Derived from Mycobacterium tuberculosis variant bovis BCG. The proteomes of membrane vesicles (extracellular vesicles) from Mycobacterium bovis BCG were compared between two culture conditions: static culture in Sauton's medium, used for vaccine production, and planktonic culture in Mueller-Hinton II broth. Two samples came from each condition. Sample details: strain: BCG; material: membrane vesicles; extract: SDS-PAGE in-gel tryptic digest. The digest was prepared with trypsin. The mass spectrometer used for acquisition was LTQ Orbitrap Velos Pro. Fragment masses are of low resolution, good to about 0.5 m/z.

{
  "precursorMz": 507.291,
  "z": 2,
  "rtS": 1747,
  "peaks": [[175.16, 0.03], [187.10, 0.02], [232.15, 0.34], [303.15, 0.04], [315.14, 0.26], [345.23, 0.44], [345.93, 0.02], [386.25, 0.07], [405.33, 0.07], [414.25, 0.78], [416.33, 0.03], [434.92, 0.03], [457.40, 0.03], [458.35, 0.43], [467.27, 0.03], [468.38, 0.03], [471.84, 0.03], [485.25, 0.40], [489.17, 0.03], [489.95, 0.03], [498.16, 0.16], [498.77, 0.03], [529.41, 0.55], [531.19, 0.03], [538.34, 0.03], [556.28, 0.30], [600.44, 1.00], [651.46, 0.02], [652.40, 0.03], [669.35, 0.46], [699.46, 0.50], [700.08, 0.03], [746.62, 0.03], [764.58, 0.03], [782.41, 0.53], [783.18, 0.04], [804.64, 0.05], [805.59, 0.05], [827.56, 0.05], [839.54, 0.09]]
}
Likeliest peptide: DAQVAALIGR
Confidence: secure, 99%
Modifications: none
Theoretical neutral mass: 1012.5665 Da
Explained intensity: 91%
Cleavages seen: 8 of 9
Peaks accounted for:
- y1, 175.16
- b2, 187.10
- y2, 232.15
- b3, 315.14
- y3, 345.23
- a4, 386.25
- b4, 414.25
- y4, 458.35
- b5-H2O, 467.27
- b5, 485.25
- precursor-H2O^2, 498.16
- y5, 529.41
- b6-H2O, 538.34
- b6, 556.28
- y6, 600.44
- b7-H2O, 651.46
- b7-NH3, 652.40
- b7, 669.35
- y7, 699.46
- b8-H2O, 764.58
- b8, 782.41
- y8, 827.56
- b9, 839.54